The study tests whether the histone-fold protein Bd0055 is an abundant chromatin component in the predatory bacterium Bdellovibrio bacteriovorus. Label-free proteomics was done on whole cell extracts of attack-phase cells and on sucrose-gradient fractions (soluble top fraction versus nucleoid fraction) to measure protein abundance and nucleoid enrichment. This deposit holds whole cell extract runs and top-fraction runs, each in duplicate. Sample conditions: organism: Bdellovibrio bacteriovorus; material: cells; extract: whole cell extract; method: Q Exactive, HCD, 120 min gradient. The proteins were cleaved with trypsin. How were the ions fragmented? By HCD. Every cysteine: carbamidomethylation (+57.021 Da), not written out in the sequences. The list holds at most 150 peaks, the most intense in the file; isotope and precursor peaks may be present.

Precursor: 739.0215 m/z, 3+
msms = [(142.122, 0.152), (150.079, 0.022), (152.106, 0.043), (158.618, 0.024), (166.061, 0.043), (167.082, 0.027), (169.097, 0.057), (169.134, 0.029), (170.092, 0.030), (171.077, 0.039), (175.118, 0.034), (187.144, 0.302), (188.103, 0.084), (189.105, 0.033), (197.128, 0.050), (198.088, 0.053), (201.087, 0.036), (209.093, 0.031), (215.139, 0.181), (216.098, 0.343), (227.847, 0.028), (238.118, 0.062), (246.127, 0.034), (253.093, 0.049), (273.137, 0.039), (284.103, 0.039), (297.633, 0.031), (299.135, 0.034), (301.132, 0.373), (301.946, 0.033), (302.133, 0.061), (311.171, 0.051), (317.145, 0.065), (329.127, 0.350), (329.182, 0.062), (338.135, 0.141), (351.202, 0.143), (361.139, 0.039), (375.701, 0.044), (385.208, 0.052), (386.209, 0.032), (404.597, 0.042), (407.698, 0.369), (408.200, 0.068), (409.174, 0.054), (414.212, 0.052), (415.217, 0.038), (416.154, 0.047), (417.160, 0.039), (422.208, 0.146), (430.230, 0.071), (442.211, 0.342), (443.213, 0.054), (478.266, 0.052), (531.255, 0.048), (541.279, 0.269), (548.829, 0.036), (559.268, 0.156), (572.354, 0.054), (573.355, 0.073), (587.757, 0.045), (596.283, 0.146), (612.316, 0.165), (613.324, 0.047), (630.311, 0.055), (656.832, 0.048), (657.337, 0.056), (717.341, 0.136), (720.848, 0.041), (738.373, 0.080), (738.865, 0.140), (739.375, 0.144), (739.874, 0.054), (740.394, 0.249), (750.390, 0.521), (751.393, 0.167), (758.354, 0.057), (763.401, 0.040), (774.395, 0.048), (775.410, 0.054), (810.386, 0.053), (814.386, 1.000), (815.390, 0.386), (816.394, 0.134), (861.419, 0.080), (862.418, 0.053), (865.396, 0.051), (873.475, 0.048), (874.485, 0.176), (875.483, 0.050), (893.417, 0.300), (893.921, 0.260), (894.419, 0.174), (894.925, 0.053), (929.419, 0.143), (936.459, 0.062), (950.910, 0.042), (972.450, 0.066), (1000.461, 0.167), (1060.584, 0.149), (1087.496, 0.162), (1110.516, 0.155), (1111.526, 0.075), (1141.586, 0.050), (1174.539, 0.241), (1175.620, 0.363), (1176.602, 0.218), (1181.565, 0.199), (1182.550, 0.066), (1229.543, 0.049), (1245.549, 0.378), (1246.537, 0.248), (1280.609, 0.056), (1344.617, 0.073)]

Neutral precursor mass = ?
From (m/z − 1.00728) × 3 we get 2214.043 Da.

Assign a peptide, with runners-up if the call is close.
LTNTPACLVASSADPSAHM[Oxidation]QK 99%

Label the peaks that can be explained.
814.386 -> y7 | 750.390 -> y7-CH4SO | 815.390 -> y7+i | 1245.549 -> y12 | 407.698 -> y7²⁺ | 329.127 -> internal PAC | 442.211 -> internal PACL | 187.144 -> a2 | 893.417 -> y17²⁺ | 541.279 -> internal PACLV | 893.921 -> y17²⁺+i | 1174.539 -> y11 | 1181.565 -> y12-CH4SO | 215.139 -> b2 | 894.419 -> y17²⁺+2i | 751.393 -> y7-CH4SO+i | 1000.461 -> y9 | 612.316 -> internal PACLVA | 1087.496 -> y10 | 559.268 -> y4 | 1110.516 -> y11-CH4SO | 422.208 -> y3 | 929.419 -> y8 | 717.341 -> y6 | 816.394 -> y7+2i | 861.419 -> y17-CH4SO²⁺ | 1111.526 -> y11-CH4SO+i | 1344.617 -> y13 | 430.230 -> b4 | 408.200 -> y7²⁺+i | 317.145 -> internal TNT | 329.182 -> b3 | 936.459 -> y9-CH4SO | 758.354 -> b7 | 630.311 -> y5 | 443.213 -> internal PACL+i | 894.925 -> y17²⁺+3i | 311.171 -> b3-H2O | 197.128 -> b2-H2O | 613.324 -> internal PACLVA+i | 587.757 -> y11²⁺ | 375.701 -> y7-CH4SO²⁺ | 720.848 -> y14-NH3²⁺ | 361.139 -> internal SSAD | 299.135 -> internal TNT-H2O

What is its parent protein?
Chaperone protein HtpG (htpG, P61184, Bdellovibrio bacteriovorus), residues 525 to 545.

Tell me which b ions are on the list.
b2, b3, b4 and b7.